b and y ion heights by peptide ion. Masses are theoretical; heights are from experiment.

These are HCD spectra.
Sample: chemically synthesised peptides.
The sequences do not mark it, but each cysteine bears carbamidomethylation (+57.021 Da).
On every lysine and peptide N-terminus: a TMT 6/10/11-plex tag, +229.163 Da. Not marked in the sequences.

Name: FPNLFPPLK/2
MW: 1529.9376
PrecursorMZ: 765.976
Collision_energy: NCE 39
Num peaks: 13
342.236 7 y4++
376.276 21 y1
377.239 66 b1
474.291 2 b2
489.360 3 y2
586.413 19 y3
588.334 11 b3
683.465 100 y4
701.418 18 b4
830.534 10 y5
848.487 18 b5
943.618 1 y6
1154.714 9 y8

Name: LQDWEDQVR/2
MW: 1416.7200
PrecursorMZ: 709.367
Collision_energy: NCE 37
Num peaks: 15
175.119 60 y1
274.187 7 y2
343.254 36 b1
402.246 87 y3
471.313 22 b2
517.273 24 y4
586.340 100 b3
646.315 6 y5
772.419 30 b4
832.395 77 y6
901.462 22 b5
947.422 14 y7
1016.489 58 b6
1075.480 18 y8
1144.547 19 b7

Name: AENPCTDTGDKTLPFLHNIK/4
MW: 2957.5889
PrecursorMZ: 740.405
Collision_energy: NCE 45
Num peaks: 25
301.207 24 b1
302.205 3 y3++
370.734 11 y4++
376.276 96 y1
430.250 43 b2
489.360 47 y2
544.293 100 b3
549.337 2 y7++
603.403 69 y3
614.373 7 y12+++
641.346 4 b4
740.462 33 y4
801.376 10 b5
824.406 13 b11++
853.546 4 y5
874.930 18 b12++
902.424 5 b6
931.472 12 b13++
979.998 2 b14++
1000.614 2 y6
1017.451 20 b7
1053.532 4 b15++
1097.667 7 y7
1118.499 2 b8
1290.547 11 b10